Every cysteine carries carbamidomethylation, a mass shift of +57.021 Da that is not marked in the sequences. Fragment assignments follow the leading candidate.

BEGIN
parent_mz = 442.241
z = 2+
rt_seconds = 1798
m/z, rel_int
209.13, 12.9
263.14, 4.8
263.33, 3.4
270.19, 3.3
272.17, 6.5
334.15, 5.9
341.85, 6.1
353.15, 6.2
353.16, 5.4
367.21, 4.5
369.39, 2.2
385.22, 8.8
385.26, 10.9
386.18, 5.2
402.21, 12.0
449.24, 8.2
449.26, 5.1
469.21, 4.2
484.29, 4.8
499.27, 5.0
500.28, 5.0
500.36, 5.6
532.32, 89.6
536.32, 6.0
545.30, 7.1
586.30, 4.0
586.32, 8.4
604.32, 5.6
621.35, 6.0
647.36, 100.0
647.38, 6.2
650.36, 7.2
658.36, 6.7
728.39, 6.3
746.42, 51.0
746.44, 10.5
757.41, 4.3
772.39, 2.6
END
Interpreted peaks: 647.36 [y5], 532.32 [y4], 746.42 [y6], 402.21 [y3-NH3], 385.22 [internal DLR], 728.39 [y6-H2O], 621.35 [b5], 334.15 [b3-H2O], 604.32 [b5-NH3], 263.14 [y2], 270.19 [internal LR]
Call: HVDLRPF (almost certain)
Mods: none
Monoisotopic mass: 882.4712 Da
Matched intensity: 64%
Taxon: Caulobacter vibrioides

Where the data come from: Species of origin: Caulobacter vibrioides NA1000. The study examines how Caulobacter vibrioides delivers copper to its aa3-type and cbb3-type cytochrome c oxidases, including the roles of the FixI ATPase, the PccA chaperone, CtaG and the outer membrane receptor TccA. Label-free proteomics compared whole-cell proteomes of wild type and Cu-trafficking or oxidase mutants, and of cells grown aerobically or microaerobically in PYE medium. Sample conditions: strain: NA1000; material: whole cells. The enzyme used for digestion was trypsin. Instrument | timsTOF Pro.